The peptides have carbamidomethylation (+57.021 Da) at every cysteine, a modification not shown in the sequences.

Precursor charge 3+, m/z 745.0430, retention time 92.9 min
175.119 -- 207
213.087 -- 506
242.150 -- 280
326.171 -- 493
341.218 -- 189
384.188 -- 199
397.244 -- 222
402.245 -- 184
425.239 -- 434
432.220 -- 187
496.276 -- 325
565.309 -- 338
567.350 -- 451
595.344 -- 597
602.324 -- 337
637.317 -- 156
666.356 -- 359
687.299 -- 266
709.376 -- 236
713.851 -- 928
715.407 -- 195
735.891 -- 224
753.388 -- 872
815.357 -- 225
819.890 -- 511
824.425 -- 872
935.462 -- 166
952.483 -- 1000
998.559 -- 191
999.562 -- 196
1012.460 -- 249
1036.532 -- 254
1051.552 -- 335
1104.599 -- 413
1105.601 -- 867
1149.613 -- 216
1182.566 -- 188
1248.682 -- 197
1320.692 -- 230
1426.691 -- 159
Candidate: GLPDLVPDPN(deam)YVQASTYVQR - strong
Modifications: deamidation on N10 | Molecular formula: C100H153N25O33 | Calculated mass: 2232.1063 Da | Error: +0.4 ppm | Explained intensity: 65% | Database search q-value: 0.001 | Species: Homo sapiens | Precursor neutral mass: 2232.107 Da | Order taken from the database: G1-L5, P7-D8, P9-Y11, V18-Q19
Explained peaks: y1 at 175.119, y3 at 402.245, y4 at 565.309, y5 at 666.356, y6 at 753.388, y7 at 824.425, y8 at 952.483, y9 at 1051.552, y12 at 1426.691, y12(2+) at 713.851, y14(2+) at 819.890, b5 at 496.276, b6 at 595.344, b11 at 1182.566, y8-NH3 at 935.462, a6 at 567.350, int. PD at 213.087, int. LPD at 326.171, int. PDLV at 425.239, int. PDLVPD at 637.317, int. PDPN(deam)YV at 687.299

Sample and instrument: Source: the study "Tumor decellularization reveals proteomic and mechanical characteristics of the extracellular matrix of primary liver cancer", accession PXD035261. Sample species: Homo sapiens. Decellularized ECM scaffolds homogenized, reduced (DTT), alkylated (CAA), deglycosylated (PNGase F), trypsin digested in SDC, C18 stage-tip desalted; nanoLC-MS/MS on ReproSil C18, 90 min gradient, Orbitrap Fusion Lumos, positive mode, DDA with HCD. Digestion protease: trypsin. MS2 spectra: HCD, acquired on Orbitrap Fusion Lumos.